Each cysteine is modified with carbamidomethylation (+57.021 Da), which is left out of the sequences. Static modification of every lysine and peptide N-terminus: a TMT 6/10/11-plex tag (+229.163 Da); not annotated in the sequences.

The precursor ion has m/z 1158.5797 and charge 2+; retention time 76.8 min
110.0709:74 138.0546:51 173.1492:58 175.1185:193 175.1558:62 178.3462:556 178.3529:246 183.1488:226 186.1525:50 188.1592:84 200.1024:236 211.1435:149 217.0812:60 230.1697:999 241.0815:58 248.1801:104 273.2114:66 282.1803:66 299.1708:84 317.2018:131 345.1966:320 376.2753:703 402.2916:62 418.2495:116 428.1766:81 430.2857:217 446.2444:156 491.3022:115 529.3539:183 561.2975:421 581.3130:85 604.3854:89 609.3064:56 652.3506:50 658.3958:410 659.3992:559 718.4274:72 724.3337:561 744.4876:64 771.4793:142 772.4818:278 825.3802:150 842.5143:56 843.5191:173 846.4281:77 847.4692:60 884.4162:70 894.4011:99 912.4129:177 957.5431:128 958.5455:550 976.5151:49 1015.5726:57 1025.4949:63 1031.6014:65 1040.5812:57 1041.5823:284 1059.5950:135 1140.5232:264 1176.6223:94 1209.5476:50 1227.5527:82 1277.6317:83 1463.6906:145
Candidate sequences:
- DTYDTSIDSLEENLDK (confidence 0.99)
PTMs: only the fixed ones
Monoisotopic mass: 2315.1422 Da
Precursor mass error: +1.1 ppm
Share of listed intensity explained: 40%
Backbone bonds with an ion: 15 of 15
Fragment ions:
* 230.1697 = whole tag
* 317.2018 = a1
* 345.1966 = b1
* 376.2753 = y1
* 418.2495 = a2
* 446.2444 = b2
* 491.3022 = y2
* 581.3130 = a3
* 604.3854 = y3
* 609.3064 = b3
* 718.4274 = y4
* 724.3337 = b4
* 825.3802 = b5
* 847.4692 = y5
* 884.4162 = a6
* 894.4011 = b6-H2O
* 912.4129 = b6
* 976.5151 = y6
* 1025.4949 = b7
* 1140.5232 = b8
* 1176.6223 = y8
* 1209.5476 = b9-H2O
* 1227.5527 = b9

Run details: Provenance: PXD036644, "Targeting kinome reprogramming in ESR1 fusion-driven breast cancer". Species in the dataset: Homo sapiens and Mus musculus. Sample details: material: patient-derived xenograft tumor; clinical group: ER-positive breast cancer; fraction: 05. Proteins were proteolysed with trypsin. Note that the data were acquired on LTQ Orbitrap with HCD fragmentation.